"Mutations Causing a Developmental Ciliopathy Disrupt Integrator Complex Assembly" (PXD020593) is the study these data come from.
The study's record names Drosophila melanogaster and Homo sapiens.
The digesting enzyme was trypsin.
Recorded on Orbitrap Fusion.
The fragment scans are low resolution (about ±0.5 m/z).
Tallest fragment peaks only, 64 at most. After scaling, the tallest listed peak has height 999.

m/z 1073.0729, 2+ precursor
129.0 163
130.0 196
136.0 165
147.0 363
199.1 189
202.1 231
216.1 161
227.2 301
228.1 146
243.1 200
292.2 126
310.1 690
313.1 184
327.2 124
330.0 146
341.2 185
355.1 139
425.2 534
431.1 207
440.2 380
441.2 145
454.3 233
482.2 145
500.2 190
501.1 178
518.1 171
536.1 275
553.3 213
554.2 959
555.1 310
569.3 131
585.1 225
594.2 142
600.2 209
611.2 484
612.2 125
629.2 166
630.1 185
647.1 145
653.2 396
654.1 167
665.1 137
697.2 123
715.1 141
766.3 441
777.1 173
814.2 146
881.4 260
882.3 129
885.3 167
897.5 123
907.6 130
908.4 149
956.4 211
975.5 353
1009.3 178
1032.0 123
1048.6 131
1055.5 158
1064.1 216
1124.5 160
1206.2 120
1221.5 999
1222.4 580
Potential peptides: {"ILINVNQEPPAAATSSVHQR": 0.90}
Chemical formula: C92H153N29O30
Error: -1.2 ppm
Share of listed intensity explained: 28%
Bonds covered: 8 of 19
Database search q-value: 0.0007
Species: Drosophila melanogaster
Precursor neutral mass: 2144.131 Da
Peak annotations: 440.2: y3+; 885.3: y8+; 956.4: y9+; 1124.5: y11+; 1221.5: y12+; 611.2: y12++; 227.2: b2+; 454.3: b4+; 553.3: b5+; 199.1: a2+; 1064.1: precursor-H2O++; 441.2: y3+ isotope; 1222.4: y12+ isotope